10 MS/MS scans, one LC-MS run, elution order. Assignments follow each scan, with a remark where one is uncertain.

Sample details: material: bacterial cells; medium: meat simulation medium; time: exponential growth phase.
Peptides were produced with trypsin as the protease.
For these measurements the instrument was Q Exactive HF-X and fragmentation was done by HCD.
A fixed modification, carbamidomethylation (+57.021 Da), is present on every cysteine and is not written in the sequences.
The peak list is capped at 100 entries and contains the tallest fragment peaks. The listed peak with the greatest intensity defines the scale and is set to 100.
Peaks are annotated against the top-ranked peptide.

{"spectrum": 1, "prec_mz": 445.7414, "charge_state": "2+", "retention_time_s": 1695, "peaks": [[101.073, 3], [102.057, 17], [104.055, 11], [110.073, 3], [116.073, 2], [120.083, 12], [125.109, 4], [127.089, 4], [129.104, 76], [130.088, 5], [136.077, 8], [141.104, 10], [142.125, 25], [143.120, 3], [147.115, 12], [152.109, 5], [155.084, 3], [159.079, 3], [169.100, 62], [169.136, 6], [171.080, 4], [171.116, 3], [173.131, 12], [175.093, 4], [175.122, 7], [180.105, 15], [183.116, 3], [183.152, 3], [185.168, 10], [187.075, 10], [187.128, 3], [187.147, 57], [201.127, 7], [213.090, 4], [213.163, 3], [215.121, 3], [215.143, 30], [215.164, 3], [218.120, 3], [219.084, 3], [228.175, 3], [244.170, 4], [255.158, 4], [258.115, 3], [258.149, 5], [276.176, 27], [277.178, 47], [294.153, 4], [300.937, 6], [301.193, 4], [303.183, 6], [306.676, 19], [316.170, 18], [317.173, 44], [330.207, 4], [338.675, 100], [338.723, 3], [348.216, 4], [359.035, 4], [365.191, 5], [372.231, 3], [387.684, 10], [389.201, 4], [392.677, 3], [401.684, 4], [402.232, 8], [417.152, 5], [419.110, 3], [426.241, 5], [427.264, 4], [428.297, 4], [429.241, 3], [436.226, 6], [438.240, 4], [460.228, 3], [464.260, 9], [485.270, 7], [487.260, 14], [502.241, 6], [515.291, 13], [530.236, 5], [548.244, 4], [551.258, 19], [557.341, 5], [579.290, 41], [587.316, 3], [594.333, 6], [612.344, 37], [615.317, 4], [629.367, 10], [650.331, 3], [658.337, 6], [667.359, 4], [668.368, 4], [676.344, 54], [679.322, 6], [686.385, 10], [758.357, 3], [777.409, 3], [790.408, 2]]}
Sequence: none found

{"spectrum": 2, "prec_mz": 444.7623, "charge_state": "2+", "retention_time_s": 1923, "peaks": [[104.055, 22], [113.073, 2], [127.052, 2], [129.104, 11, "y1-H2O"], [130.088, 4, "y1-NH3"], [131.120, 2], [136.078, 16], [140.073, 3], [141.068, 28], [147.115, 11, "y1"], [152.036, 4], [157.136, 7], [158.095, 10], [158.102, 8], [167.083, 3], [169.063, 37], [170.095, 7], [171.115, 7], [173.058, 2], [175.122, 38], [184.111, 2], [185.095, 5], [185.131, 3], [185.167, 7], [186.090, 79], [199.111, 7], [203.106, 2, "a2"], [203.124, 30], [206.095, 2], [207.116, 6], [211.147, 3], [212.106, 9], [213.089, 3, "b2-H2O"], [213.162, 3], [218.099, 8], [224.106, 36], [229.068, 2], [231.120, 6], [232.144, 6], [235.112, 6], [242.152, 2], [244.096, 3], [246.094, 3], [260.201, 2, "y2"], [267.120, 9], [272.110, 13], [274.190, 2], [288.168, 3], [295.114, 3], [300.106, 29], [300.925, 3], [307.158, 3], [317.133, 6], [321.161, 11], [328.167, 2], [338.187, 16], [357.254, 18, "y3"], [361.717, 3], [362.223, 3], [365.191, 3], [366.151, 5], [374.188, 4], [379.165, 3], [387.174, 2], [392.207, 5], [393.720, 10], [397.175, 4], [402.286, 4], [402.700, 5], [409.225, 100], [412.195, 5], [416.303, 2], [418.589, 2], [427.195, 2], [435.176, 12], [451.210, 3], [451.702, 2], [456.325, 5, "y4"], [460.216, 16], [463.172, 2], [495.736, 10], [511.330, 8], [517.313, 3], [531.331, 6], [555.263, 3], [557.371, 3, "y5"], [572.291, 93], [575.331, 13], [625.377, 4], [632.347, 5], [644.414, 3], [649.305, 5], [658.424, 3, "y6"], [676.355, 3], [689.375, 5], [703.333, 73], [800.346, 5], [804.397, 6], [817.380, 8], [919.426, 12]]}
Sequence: ETTTVPLK 0.90
Likely co-fragmented peptide: ANMYAYR (2+), giving y1 at 175.122, b2 at 186.090, b3 at 317.133, y2 at 338.187, y3 at 409.225, y4 at 572.291, y5 at 703.333, y6 at 817.380

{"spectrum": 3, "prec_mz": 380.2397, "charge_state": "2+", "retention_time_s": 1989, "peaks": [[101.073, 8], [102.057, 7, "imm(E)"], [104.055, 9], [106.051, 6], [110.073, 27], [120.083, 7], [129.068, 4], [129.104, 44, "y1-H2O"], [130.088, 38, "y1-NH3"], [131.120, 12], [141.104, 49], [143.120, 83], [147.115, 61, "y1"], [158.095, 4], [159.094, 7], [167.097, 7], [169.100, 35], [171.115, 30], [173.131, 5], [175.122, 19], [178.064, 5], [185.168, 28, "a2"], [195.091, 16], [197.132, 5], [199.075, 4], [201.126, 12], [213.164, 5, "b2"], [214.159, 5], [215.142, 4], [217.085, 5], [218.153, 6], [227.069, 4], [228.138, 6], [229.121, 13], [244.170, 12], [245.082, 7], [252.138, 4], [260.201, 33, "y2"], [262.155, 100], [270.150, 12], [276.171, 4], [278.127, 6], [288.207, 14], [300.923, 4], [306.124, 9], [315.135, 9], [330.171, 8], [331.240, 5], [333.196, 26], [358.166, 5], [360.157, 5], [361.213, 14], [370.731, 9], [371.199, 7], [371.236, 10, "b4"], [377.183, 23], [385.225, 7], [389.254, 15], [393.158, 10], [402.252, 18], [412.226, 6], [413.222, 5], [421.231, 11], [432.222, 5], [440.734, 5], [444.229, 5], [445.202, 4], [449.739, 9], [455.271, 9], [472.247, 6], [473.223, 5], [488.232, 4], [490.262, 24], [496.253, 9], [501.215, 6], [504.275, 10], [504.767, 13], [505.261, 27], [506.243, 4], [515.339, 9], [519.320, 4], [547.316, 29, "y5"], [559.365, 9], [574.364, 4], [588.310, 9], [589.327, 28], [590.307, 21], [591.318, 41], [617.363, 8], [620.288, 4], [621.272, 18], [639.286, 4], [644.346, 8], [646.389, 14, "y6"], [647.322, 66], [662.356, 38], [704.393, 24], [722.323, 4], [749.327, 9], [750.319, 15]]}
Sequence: IVTGEIK 0.60; IGSLELK 0.05
The evidence is split between these peptides.

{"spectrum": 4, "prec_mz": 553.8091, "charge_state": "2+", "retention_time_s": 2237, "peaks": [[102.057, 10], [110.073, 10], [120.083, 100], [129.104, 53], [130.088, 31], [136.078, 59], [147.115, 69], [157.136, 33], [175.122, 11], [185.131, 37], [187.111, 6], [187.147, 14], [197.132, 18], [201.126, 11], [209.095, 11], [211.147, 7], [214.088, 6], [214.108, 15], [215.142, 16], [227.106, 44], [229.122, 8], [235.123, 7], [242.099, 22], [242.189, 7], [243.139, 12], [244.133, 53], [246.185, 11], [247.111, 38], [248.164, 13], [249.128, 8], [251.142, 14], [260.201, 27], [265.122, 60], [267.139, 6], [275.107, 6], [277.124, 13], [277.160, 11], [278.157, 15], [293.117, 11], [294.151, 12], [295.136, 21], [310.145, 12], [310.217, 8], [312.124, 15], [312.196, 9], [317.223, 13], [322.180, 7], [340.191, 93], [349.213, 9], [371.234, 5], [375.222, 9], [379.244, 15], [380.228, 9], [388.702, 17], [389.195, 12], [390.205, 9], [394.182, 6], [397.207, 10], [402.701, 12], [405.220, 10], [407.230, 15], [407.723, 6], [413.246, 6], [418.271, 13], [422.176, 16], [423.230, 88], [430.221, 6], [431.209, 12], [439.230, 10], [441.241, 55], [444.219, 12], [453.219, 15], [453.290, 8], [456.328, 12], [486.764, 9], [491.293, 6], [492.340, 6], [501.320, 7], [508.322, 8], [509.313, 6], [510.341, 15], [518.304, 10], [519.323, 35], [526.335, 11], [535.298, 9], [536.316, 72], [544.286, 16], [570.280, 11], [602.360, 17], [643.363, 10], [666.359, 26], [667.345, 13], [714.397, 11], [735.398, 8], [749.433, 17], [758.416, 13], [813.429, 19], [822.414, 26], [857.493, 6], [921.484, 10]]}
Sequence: unknown

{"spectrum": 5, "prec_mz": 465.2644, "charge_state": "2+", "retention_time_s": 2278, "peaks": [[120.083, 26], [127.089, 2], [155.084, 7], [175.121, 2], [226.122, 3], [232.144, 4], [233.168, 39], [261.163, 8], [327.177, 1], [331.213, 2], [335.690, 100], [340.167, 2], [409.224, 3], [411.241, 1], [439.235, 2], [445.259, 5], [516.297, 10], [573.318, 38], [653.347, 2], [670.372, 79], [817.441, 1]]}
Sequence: no peptide assigned

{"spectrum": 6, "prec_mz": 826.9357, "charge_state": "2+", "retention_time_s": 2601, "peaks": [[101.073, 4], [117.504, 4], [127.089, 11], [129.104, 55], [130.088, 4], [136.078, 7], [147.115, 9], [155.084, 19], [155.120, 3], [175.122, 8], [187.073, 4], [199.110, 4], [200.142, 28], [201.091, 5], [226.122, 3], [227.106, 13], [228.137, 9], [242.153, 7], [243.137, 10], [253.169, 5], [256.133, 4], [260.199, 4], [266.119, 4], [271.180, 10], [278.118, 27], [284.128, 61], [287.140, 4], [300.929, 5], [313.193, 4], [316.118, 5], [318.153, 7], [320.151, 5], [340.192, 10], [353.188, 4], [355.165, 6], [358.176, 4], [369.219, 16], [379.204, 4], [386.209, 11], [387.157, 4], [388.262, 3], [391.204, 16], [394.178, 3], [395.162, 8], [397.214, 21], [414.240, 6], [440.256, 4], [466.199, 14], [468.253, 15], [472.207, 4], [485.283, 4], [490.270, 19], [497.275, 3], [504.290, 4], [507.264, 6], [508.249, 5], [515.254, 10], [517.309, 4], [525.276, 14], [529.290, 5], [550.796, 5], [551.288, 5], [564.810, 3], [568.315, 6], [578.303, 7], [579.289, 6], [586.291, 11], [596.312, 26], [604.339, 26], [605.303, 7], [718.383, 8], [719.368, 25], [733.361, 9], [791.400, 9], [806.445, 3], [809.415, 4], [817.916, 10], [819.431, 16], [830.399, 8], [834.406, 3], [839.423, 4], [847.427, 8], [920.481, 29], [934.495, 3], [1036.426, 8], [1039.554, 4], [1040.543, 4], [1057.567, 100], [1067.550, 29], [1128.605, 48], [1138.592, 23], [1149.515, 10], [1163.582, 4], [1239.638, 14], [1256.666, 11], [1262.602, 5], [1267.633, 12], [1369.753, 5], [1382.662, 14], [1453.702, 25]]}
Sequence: none found

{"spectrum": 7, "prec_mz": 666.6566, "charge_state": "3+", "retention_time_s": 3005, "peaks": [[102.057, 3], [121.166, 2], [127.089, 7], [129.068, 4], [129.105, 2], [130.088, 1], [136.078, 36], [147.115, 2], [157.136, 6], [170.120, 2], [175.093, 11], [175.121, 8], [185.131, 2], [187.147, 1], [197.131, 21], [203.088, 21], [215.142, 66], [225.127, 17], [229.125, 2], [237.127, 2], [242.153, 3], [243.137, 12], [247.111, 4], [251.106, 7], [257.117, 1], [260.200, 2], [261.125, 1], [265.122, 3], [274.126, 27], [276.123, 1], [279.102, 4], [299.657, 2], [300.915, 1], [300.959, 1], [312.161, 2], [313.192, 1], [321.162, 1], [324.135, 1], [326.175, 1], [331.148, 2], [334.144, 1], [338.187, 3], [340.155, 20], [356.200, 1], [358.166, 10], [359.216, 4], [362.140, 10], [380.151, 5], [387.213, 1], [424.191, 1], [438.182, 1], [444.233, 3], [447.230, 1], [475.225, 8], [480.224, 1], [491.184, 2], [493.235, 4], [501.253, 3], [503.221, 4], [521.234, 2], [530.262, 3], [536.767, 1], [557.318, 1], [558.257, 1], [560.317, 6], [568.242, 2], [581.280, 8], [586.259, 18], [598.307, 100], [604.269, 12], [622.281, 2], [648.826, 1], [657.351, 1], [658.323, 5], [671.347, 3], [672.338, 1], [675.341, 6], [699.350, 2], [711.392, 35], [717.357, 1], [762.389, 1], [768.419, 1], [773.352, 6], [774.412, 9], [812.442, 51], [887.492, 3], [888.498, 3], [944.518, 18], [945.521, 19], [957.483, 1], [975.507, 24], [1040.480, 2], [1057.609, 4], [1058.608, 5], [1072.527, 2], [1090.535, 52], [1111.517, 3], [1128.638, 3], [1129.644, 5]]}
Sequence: no peptide assigned

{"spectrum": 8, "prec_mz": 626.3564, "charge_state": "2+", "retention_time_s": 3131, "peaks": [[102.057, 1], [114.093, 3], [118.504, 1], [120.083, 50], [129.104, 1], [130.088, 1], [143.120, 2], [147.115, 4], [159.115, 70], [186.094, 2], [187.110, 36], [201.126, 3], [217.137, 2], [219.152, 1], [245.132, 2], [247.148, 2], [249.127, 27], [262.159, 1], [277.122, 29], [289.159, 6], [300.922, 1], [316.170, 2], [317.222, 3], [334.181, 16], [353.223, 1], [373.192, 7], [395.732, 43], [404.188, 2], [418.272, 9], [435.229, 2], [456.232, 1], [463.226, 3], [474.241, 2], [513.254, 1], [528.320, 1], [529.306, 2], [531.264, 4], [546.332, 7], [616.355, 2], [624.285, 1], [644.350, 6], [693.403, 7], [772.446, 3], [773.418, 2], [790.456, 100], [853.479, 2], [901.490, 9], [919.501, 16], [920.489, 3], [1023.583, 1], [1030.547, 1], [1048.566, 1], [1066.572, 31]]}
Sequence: none found

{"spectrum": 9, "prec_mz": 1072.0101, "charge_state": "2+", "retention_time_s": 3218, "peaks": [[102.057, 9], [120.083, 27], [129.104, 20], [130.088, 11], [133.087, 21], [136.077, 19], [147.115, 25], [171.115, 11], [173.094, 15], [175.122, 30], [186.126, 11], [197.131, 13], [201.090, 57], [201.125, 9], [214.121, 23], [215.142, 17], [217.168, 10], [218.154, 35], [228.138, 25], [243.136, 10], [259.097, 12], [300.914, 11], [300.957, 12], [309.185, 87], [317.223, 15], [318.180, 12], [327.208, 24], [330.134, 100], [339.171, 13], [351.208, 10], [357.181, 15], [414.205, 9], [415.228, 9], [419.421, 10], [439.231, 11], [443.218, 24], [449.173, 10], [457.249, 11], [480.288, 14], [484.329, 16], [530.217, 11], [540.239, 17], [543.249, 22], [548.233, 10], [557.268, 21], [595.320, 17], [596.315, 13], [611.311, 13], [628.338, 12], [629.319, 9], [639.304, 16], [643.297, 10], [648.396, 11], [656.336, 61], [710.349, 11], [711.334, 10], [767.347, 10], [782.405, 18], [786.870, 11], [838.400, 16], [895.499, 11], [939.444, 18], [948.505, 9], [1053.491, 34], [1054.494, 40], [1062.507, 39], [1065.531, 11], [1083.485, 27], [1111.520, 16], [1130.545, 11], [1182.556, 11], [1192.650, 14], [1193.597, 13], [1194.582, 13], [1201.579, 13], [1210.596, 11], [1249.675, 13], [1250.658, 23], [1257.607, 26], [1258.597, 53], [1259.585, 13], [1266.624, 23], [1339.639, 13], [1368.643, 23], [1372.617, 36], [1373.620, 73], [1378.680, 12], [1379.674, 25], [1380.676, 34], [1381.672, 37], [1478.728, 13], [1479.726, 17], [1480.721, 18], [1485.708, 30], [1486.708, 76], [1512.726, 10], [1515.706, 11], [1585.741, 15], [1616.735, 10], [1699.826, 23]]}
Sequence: not identified

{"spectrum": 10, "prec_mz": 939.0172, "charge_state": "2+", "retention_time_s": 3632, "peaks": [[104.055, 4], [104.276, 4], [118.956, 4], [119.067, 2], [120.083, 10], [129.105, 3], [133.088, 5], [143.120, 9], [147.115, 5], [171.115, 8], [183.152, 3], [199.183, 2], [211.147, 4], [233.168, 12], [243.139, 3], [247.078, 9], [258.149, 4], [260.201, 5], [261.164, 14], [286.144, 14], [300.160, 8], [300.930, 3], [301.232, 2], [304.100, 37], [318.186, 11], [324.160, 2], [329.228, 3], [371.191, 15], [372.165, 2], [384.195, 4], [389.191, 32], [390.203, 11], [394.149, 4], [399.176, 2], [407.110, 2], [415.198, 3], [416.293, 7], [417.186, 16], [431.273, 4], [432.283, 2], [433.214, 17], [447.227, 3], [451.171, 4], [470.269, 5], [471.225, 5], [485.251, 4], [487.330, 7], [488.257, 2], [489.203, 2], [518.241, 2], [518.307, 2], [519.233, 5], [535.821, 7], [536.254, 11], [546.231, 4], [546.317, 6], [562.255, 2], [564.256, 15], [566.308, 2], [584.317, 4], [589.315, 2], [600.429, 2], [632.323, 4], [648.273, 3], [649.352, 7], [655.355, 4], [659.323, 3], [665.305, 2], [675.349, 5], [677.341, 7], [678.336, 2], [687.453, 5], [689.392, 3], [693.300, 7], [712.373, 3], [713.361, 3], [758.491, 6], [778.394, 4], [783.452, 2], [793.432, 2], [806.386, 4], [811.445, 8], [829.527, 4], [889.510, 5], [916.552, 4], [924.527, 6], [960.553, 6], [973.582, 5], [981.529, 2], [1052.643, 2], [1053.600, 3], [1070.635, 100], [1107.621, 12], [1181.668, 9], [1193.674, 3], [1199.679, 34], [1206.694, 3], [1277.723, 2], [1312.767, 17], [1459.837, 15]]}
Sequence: unidentified